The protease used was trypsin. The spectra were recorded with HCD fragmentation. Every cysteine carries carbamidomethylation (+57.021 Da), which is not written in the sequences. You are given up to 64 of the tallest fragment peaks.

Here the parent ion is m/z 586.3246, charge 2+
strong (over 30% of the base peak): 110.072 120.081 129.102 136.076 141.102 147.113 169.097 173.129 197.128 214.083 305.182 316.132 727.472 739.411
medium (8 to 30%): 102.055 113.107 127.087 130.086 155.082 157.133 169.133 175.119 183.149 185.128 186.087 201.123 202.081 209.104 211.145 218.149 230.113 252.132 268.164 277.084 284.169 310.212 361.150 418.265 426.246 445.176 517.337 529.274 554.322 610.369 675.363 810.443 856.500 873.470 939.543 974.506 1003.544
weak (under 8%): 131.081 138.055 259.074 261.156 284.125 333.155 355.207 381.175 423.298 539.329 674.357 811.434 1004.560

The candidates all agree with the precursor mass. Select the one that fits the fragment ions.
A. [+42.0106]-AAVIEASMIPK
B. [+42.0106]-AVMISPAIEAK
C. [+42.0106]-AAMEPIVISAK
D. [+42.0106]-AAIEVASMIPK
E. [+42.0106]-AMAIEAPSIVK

Answer: C
b and y ions matched in the spectrum: 1 for A, 2 for B, 9 for C, 1 for D and 3 for E.

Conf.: 99%
Assignments: imm. E = 102.06, y1-18 = 129.10, y1-17 = 130.09, y1 = 147.11, y2-17 = 201.12, y2 = 218.15, y3 = 305.18, internal-PIV = 310.21, b3 = 316.13, y4 = 418.27, internal-PIVI = 423.30, b4 = 445.18, y5 = 517.34, y7 = 727.47, y8 = 856.50